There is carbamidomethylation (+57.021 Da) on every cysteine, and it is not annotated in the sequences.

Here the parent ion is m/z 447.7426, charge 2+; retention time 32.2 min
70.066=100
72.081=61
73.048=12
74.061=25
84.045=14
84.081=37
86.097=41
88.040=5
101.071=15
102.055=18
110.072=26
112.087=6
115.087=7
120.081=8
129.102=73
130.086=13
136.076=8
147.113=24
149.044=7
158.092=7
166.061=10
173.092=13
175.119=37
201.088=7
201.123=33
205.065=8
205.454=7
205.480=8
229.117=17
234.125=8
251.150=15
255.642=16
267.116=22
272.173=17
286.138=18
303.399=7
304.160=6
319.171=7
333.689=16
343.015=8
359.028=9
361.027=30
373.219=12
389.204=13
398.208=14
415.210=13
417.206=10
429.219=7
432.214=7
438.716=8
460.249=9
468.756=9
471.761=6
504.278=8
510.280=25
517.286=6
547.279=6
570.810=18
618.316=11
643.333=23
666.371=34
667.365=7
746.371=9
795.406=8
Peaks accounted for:
- 175.119: y1 +R
- 272.173: y2 +P
- 373.219: y3 +T
- 510.280: y4 +H
- 255.642: y4++
- 666.371: y6 +GV
- 333.689: y6++
- 795.406: y7 +E
- 398.208: y7++
- 229.117: b2 +VE
- 286.138: b3 +G
- 158.092: y1-NH3
- 389.204: y7-H2O++
- 201.123: a2
- 70.066: imm(P)
- 72.081: imm(V)
- 74.061: imm(T)
- 84.045: imm(E-H2O)
- 102.055: imm(E)
- 110.072: imm(H)
- 112.087: imm(R-NH3)
Match: VEGVHTPR 99%
Mods: none; Precursor mass error: -1.4 ppm; Backbone bonds with an ion: 7 of 7; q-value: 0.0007; Taxon: Homo sapiens; Measured neutral mass: 893.471 Da

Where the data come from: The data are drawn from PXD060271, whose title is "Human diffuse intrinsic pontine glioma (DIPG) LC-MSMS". The sample was prepared from Homo sapiens. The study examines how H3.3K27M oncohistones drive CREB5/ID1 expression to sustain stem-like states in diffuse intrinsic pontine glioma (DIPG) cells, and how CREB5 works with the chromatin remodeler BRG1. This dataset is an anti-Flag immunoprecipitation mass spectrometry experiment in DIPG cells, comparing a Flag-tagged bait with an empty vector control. Proteolysis was carried out with trypsin. Mass spectrometer: Q Exactive HF. Fragmentation method: HCD.